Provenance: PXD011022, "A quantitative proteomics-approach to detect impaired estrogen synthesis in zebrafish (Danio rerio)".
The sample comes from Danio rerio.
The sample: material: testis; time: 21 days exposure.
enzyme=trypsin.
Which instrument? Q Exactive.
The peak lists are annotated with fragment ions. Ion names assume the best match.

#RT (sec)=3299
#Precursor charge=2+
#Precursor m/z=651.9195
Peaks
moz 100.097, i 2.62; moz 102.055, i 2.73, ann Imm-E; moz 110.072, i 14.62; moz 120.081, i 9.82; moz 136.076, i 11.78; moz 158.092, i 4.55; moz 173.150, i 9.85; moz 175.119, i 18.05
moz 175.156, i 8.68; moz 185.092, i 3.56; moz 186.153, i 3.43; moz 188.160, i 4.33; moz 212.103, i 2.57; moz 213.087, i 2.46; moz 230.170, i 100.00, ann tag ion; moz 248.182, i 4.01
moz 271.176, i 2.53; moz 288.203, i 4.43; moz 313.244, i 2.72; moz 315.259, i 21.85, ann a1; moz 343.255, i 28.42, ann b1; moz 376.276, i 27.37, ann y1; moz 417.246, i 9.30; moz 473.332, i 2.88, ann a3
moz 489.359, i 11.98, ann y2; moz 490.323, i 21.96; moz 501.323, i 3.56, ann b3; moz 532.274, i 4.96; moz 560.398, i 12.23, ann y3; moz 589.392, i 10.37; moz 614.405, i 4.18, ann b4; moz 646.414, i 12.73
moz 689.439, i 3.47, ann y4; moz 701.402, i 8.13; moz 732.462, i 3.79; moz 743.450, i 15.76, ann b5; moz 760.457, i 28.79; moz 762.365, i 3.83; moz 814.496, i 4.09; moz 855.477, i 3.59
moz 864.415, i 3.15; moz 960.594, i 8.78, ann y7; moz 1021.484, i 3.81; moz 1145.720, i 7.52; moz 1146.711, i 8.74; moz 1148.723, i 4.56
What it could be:
* [TMT6plex]-LTGLEALK[TMT6plex], probability 0.99
PTMs: a TMT 6/10/11-plex tag on the N-terminus and a TMT 6/10/11-plex tag on K8
Calculated mass: 1301.8324 Da
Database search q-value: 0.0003
Species: Danio rerio
Measured neutral mass: 1301.824 Da